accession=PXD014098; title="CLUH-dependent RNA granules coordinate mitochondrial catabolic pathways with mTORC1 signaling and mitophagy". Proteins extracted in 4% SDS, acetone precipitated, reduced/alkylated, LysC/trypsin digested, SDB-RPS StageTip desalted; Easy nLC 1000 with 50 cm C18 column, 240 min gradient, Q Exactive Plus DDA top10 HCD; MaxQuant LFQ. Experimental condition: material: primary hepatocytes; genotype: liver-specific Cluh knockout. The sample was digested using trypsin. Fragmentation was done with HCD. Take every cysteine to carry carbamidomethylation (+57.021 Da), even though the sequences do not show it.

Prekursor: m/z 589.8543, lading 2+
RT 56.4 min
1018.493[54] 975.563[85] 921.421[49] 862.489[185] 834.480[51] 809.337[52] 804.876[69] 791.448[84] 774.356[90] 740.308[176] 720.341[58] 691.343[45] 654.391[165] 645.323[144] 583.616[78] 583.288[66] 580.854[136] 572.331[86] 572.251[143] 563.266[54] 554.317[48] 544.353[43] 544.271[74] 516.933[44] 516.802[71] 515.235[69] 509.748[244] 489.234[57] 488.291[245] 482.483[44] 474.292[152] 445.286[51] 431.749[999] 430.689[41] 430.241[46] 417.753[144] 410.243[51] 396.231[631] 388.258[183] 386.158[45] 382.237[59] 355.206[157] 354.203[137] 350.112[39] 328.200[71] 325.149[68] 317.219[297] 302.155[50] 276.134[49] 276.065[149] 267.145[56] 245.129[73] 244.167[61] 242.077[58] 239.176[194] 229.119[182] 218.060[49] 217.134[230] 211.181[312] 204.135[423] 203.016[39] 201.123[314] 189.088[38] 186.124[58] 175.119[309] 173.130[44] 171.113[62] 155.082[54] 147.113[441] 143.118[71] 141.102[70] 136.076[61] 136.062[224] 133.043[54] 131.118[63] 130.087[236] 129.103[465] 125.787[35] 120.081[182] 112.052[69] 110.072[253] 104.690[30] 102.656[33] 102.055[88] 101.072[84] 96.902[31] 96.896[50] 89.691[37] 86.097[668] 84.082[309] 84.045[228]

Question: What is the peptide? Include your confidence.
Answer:
#1 AAREILHAIGK | firm, 99%

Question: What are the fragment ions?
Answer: imm. E-18 at 84.05, imm. K-17 at 84.08, imm. L/I at 86.10, imm. E at 102.06, imm. H at 110.07, y1-18 at 129.10, y1-17 at 130.09, internal IG-28 at 143.12, y1 at 147.11, internal IG at 171.11, y2-18 at 186.12, y2 at 204.14, y3 at 317.22, y4 at 388.26, b7^2+ at 396.23, b8^2+ at 431.75, b9^2+ at 488.29, b10^2+ at 516.80, precursor-18^2+ at 580.85, b6 at 654.39, b7 at 791.45, b8 at 862.49

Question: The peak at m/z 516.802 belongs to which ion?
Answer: The peak at m/z 516.802 comes from b10^2+, that is, the first 10 residues (AAREILHAIG), charge 2+.

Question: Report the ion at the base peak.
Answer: That's b8^2+ at m/z 431.749, in other words the first 8 residues (AAREILHA), charge 2+.